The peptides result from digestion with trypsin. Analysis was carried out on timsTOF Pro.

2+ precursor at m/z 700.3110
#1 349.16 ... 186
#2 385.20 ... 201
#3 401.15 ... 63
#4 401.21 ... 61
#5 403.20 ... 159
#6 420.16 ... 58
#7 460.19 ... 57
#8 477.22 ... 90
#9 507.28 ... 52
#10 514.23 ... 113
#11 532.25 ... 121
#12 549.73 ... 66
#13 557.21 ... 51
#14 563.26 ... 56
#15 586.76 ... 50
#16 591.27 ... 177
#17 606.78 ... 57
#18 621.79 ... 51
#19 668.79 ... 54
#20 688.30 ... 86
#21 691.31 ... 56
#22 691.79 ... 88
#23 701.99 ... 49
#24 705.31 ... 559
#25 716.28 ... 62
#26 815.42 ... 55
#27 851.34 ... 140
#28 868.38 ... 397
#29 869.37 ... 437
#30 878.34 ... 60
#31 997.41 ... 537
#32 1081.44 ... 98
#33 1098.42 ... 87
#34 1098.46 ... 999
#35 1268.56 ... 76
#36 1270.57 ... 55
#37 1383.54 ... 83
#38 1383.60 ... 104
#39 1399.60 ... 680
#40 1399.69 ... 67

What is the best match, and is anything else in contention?
MGITEYNNQC(pam)R, probability 0.99

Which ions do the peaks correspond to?
y2 (349.16) | y3 (477.22) | y4 (591.27) | y5 (705.31) | y6 (868.38) | y7 (997.41) | y8 (1098.46) | y8++ (549.73) | y10 (1268.56) | b4 (403.20) | b5 (532.25) | y3-NH3 (460.19) | y5-NH3 (688.30) | y6-NH3 (851.34) | y8-NH3 (1081.44) | b4-H2O (385.20) | b5-H2O (514.23) | p-H2O++ (691.31) | p-NH3++ (691.79) | p (1399.60)